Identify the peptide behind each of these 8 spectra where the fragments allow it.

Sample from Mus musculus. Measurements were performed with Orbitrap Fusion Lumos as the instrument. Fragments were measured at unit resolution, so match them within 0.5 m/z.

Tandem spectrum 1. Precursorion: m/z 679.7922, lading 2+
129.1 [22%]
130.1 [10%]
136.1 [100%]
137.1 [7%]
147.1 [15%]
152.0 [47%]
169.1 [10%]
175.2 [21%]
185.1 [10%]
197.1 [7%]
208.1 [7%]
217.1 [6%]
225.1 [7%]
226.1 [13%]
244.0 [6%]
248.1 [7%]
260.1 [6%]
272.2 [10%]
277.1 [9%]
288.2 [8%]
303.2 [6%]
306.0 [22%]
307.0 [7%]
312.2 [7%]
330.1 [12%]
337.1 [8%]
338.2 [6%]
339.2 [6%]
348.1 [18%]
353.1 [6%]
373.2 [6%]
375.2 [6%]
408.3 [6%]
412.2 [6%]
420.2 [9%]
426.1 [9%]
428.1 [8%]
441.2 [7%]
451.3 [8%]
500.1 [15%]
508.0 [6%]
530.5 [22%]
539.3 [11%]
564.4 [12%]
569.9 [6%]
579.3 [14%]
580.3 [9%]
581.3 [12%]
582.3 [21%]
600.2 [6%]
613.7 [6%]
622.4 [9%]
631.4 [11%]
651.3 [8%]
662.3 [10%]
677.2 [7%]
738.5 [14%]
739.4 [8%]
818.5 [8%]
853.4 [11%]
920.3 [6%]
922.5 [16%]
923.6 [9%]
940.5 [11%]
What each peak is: [(175.2, "y1"), (288.2, "y2"), (451.3, "y3"), (564.4, "y4"), (651.3, "y5"), (738.5, "y6"), (853.4, "y7"), (579.3, "y9^2+"), (339.2, "b3"), (922.5, "y8-H3PO4"), (530.5, "y9-H3PO4^2+"), (185.1, "b2-NH3"), (408.3, "b4-H3PO4"), (136.1, "imm(Y)"), (739.4, "y6 iso1"), (923.6, "y8-H3PO4 iso1")]
Peptide call: NSHS[+79.9663]DSSIYIR
Confidence in the match: highly likely
Modified residues: phosphorylation on S4
Theoretical neutral mass: 1357.5664 Da
Measured neutral mass: 1357.570 Da

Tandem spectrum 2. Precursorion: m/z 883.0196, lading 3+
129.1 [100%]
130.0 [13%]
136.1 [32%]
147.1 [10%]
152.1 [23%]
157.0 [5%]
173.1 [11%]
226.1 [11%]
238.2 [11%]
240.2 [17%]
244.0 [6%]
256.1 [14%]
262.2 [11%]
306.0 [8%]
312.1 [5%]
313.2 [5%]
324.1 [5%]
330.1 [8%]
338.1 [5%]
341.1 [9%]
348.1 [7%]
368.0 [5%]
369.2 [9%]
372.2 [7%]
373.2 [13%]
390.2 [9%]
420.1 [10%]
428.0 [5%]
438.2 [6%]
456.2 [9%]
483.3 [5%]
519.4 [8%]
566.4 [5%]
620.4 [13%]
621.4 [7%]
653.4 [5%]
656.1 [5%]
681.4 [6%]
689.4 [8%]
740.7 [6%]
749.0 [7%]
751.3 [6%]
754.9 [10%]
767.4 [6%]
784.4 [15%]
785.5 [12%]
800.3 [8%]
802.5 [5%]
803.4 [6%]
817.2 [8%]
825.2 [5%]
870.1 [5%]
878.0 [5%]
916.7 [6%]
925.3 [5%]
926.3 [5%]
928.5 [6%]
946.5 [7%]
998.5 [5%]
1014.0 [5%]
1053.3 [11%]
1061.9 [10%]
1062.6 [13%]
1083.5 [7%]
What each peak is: [(147.1, "y1"), (262.2, "y2"), (390.2, "y3"), (519.4, "y4"), (620.4, "y5"), (802.5, "b14^2+"), (129.1, "y1-H2O"), (372.2, "y3-H2O"), (373.2, "y3-NH3"), (689.4, "y6-H3PO4"), (946.5, "y8-H3PO4"), (1083.5, "y9-H3PO4"), (1062.6, "y18-H3PO4^2+"), (566.4, "b6-H3PO4"), (173.1, "a2")]
Peptide call: AEKPS[+79.9663]ALNSEEETHEQS[+79.9663]TEQDK
Confidence in the match: about even
Close rivals: AEKPSALNS[+79.9663]EEETHEQS[+79.9663]TEQDK (less likely); AEKPSALNSEEET[+79.9663]HEQS[+79.9663]TEQDK (less likely)
The fragments leave the site open.
Measured neutral mass: 2646.037 Da

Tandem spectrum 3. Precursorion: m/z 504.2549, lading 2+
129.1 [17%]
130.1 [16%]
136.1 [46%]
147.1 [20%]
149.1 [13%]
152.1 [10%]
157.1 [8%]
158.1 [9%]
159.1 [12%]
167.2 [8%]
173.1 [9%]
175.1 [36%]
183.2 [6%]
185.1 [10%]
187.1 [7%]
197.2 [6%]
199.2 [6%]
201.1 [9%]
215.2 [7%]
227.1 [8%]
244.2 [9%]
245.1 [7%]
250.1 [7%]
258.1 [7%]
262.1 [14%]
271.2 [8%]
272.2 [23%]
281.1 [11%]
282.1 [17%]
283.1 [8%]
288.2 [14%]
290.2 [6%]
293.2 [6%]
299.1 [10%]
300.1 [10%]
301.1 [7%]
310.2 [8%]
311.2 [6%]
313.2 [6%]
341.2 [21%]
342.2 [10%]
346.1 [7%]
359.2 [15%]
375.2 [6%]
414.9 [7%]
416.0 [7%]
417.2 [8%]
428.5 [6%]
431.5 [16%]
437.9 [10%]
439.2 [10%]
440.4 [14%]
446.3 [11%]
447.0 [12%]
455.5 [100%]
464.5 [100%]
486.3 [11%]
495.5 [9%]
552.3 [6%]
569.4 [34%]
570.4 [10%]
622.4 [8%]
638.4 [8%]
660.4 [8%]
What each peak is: [(175.1, "y1"), (272.2, "y2"), (359.2, "y3"), (440.4, "y7^2+"), (552.3, "b4"), (157.1, "y1-H2O"), (158.1, "y1-NH3"), (341.2, "y3-H2O"), (638.4, "b6-H3PO4"), (455.5, "prec-H3PO4^2+"), (495.5, "prec-H2O^2+")]
Peptide call: QKKS[+79.9663]PSPR
Confidence in the match: about even
Close rivals: SSS[+79.9663]LLRHK (less likely); QKKSPS[+79.9663]PR (less likely)
Measured neutral mass: 1006.495 Da

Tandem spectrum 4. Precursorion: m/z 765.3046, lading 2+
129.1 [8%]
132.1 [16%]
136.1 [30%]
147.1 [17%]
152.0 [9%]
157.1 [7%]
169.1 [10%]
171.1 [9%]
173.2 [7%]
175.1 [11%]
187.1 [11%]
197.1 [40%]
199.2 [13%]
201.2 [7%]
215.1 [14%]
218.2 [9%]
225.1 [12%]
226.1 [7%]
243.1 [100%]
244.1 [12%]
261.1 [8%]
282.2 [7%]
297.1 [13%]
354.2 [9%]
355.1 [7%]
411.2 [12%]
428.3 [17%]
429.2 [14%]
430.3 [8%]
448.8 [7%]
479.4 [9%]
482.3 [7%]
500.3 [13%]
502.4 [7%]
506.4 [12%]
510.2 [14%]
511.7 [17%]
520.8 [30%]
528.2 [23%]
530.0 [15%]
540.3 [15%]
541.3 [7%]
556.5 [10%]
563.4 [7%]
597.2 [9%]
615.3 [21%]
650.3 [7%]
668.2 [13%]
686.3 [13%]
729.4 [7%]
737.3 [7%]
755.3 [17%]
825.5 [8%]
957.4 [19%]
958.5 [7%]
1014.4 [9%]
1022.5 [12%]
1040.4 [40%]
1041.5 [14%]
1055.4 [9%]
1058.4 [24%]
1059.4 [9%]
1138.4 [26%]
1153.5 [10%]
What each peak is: [(132.1, "y1"), (261.1, "y2"), (175.1, "b2"), (528.2, "b5"), (615.3, "b6"), (686.3, "b7"), (1055.4, "b10"), (243.1, "y2-H2O"), (157.1, "b2-H2O"), (510.2, "b5-H2O"), (597.2, "b6-H2O"), (668.2, "b7-H2O"), (755.3, "b8-H3PO4"), (957.4, "b10-H3PO4"), (479.4, "b10-H3PO4^2+"), (1058.4, "b11-H3PO4"), (1138.4, "b11-H2O"), (530.0, "b11-H3PO4^2+"), (147.1, "a2"), (500.3, "a5"), (825.5, "a8"), (958.5, "b10-H3PO4 iso1"), (1059.4, "b11-H3PO4 iso1")]
Peptide call: SSESHSAS[+79.9663]SDTIEL
Confidence in the match: more likely than not
Close rivals: SSESHSASS[+79.9663]DTIEL (less likely)
The fragments leave the site open.
Measured neutral mass: 1528.595 Da

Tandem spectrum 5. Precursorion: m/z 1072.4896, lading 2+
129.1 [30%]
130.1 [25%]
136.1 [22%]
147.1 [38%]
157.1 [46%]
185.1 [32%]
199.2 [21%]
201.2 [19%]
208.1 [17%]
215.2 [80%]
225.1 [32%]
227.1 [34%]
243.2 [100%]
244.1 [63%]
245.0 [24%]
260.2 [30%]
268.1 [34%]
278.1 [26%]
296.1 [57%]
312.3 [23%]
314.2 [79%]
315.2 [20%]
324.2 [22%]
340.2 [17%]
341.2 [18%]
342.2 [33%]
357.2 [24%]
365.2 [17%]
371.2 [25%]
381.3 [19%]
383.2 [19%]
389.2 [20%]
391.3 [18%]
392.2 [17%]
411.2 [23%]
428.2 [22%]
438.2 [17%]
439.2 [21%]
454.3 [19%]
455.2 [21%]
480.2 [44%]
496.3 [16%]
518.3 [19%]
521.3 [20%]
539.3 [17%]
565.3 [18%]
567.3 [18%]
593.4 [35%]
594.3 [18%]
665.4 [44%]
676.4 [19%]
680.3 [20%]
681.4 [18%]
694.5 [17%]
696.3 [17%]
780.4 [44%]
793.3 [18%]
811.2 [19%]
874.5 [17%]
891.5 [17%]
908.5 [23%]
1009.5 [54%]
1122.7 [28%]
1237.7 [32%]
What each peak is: [(147.1, "y1"), (260.2, "y2"), (389.2, "y3"), (518.3, "y4"), (665.4, "y5"), (780.4, "y6"), (908.5, "y7"), (1009.5, "y8"), (1122.7, "y9"), (1237.7, "y10"), (243.2, "b2"), (314.2, "b3"), (594.3, "b5"), (129.1, "y1-H2O"), (371.2, "y3-H2O"), (891.5, "y7-NH3"), (225.1, "b2-H2O"), (296.1, "b3-H2O"), (496.3, "b5-H3PO4"), (680.3, "b7-H3PO4"), (215.2, "a2")]
Peptide call: ELALS[+79.9663]SPEDLTQDFEELK
Confidence in the match: about even
Close rivals: ELALSS[+79.9663]PEDLTQDFEELK (about even)
The fragments leave the site open.
Measured neutral mass: 2142.965 Da

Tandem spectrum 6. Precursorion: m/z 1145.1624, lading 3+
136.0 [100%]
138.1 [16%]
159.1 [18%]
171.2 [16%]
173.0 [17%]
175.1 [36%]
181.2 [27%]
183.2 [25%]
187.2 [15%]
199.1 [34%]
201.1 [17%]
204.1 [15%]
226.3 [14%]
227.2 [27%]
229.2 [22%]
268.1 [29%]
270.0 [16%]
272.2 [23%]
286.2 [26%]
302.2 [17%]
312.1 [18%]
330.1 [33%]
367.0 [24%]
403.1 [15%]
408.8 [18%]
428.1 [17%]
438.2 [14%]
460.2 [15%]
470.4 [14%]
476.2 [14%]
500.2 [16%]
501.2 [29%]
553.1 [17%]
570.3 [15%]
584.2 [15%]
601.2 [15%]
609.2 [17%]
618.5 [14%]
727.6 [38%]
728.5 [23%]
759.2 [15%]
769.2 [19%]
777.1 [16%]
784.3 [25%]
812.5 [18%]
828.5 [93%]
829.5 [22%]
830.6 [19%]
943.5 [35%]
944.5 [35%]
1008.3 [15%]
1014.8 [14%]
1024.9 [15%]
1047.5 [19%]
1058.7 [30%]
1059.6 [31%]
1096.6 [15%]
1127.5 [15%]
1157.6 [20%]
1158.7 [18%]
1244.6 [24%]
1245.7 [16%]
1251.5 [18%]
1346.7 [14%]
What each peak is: nothing assigned
Peptide call: unidentified
Measured neutral mass: 3432.465 Da

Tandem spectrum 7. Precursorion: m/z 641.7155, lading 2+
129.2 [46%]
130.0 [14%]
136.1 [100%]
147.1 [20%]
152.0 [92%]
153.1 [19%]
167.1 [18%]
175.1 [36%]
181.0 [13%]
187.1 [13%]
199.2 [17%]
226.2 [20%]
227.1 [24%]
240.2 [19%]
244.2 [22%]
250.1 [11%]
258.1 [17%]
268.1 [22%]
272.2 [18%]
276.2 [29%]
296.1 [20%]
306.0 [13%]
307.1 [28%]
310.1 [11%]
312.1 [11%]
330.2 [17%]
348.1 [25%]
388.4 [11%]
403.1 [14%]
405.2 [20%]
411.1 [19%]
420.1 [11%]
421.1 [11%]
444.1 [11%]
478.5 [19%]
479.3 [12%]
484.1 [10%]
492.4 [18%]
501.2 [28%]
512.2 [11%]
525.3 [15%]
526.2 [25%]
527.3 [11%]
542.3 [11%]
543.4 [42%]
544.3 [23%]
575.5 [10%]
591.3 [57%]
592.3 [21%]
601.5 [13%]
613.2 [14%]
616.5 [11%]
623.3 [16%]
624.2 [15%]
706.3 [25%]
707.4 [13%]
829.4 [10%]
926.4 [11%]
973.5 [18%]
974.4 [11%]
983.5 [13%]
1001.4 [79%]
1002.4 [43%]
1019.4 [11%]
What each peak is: nothing assigned
Peptide call: no peptide assigned
Measured neutral mass: 1281.416 Da

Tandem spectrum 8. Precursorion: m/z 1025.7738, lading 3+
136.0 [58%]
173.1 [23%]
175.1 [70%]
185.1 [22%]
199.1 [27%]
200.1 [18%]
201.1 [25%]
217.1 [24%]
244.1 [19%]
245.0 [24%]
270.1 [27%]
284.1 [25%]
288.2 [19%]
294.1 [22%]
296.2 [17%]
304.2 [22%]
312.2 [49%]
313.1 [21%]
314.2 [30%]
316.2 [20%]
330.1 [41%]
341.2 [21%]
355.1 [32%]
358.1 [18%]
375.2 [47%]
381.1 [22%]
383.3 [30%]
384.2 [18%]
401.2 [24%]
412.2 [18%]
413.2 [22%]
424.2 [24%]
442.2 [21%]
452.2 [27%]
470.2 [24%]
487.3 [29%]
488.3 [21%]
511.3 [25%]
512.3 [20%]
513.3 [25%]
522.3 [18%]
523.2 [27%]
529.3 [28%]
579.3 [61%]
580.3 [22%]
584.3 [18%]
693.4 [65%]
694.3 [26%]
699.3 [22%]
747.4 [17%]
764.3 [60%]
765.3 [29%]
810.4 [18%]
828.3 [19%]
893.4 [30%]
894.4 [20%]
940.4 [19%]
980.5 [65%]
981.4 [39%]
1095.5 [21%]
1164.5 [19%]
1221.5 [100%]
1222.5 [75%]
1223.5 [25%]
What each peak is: [(175.1, "y1"), (304.2, "y2"), (375.2, "y3"), (522.3, "y4"), (579.3, "y5"), (693.4, "y6"), (764.3, "y7"), (893.4, "y8"), (980.5, "y9"), (1095.5, "y10"), (217.1, "b2"), (330.1, "b3"), (401.2, "b4"), (529.3, "b5"), (940.4, "b10"), (358.1, "y3-NH3"), (1164.5, "y11-H3PO4"), (1221.5, "y12-H3PO4"), (199.1, "b2-H2O"), (312.2, "b3-H2O"), (511.3, "b5-H2O"), (580.3, "y5 iso1"), (694.3, "y6 iso1"), (765.3, "y7 iso1"), (894.4, "y8 iso1"), (981.4, "y9 iso1"), (1222.5, "y12-H3PO4 iso1")]
Peptide call: ESLAQGPDAATADELSSLGS[+79.9663]DSEANGFAER
Confidence in the match: highly likely
Close rivals: ESLAQGPDAATADELSS[+79.9663]LGSDSEANGFAER (less likely)
The fragments leave the site open.
Modified residues: phosphorylation on S20
Theoretical neutral mass: 3074.2990 Da
Measured neutral mass: 3074.300 Da